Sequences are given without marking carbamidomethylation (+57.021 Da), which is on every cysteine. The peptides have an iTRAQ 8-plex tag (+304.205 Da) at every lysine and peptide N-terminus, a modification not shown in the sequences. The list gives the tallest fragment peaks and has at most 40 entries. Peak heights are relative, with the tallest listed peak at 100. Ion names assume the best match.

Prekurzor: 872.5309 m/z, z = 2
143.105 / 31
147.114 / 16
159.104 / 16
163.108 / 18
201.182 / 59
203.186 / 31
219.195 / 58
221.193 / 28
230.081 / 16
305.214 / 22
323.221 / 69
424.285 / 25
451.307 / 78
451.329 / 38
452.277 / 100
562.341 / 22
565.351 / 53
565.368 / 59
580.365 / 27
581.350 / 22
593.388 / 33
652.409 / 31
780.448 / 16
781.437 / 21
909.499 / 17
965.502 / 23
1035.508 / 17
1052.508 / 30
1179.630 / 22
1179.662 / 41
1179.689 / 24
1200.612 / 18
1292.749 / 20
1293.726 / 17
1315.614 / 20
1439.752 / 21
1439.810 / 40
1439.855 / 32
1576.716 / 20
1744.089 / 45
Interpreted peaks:
ion	m/z
y3 +AAK	593.388
y8	1179.662
y9 +L	1292.749
b1 +F	452.277
b2 +L	565.368
b9	1293.726
a1	424.285
whole tag	305.214
Peptide matches: {"FLPVFQDAAK": "good"}
Molecular formula: C69[13C]14H130N18[15N]2O20
Theoretical neutral mass: 1743.0181 Da
Bond coverage: 4 of 9
Precursor neutral mass: 1743.047 Da
Order taken from the database: P3-D7

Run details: Organism(s): Arachis hypogaea. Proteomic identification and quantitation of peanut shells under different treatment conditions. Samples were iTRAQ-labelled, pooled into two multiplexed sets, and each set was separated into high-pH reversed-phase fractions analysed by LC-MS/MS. Cleaved with trypsin. Instrument | TripleTOF 5600.